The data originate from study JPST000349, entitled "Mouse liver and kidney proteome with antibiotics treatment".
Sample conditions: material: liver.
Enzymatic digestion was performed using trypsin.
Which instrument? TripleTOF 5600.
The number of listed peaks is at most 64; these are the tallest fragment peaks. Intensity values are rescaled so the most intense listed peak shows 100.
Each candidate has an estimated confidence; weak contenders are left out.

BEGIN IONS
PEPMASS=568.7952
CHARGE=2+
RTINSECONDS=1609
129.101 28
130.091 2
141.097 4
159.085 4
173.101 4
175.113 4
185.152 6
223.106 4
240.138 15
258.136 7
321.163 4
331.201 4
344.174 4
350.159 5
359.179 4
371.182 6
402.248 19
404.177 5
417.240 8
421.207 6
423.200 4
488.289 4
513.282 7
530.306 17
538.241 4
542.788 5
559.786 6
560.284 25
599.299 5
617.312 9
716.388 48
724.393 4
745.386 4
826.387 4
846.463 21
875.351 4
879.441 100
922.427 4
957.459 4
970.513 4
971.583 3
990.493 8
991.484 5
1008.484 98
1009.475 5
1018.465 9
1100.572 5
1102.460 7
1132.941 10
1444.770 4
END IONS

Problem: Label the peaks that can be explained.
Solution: b2-H2O = 240.138, y3 = 402.248, b3-NH3 = 404.177, b3 = 421.207, y4-NH3 = 513.282, y4 = 530.306, parent-H2O++ = 559.786, parent-NH3++ = 560.284, y5 = 716.388, y6 = 879.441, y7-H2O = 990.493, y7 = 1008.484

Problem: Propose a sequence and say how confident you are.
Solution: KEYWQNLR
Confidence in the match: 99%

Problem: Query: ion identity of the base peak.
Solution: m/z: 879.441 | Ion: y6 | Description: the last 6 residues (YWQNLR), charge 1+